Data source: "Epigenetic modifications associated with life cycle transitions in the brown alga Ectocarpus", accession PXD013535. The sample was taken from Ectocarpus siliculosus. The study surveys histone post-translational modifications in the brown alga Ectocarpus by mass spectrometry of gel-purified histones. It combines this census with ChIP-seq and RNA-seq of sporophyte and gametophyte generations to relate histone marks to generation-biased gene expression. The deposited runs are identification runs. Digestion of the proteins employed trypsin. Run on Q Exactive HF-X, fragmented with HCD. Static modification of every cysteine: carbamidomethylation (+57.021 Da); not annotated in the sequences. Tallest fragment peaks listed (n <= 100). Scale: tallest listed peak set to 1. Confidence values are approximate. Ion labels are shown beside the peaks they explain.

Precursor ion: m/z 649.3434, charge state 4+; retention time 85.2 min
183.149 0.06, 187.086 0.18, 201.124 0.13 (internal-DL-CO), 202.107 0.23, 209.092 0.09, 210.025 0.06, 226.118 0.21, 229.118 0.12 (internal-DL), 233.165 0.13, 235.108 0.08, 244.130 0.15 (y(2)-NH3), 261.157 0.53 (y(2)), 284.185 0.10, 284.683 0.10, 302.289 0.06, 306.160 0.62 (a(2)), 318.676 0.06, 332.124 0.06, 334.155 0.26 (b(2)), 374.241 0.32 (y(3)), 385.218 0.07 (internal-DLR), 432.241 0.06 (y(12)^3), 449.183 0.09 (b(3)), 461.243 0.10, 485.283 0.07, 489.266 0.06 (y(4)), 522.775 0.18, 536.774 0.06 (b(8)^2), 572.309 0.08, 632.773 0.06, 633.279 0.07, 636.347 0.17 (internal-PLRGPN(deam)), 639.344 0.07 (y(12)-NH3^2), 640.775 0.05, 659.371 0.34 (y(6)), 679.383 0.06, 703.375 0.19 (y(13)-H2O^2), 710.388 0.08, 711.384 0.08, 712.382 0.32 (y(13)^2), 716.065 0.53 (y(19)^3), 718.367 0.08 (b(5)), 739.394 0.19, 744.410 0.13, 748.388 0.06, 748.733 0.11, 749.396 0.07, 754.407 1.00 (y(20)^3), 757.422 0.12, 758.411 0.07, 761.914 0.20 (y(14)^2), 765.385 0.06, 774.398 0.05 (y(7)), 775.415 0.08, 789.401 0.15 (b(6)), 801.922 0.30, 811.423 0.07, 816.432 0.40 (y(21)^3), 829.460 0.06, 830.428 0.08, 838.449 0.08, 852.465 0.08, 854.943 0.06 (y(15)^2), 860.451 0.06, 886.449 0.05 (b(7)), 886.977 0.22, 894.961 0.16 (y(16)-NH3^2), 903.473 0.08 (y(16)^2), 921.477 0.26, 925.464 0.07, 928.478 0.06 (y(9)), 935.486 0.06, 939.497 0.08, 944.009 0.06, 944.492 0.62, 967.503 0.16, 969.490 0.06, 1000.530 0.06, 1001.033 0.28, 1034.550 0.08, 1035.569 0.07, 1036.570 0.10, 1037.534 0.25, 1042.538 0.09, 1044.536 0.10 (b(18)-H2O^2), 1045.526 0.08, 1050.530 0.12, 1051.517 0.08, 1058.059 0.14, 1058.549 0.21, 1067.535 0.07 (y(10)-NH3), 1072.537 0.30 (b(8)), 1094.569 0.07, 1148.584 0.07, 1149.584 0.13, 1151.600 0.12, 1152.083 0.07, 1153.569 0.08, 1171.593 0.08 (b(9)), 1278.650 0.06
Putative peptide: FWDLRAPWVEPLRGPN(deam)GLDINK
Confidence: very high, 98%
Bond coverage: 15 of 21
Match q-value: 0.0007
From protein: Photosystem II CP43 reaction center protein (psbC, D1J6Z5)
Taxon: Ectocarpus siliculosus
Observed mass: 2593.344 Da
Stretches of unproven order: L4-R5, P11-R13, G14-P15, G17-L18, N21-K22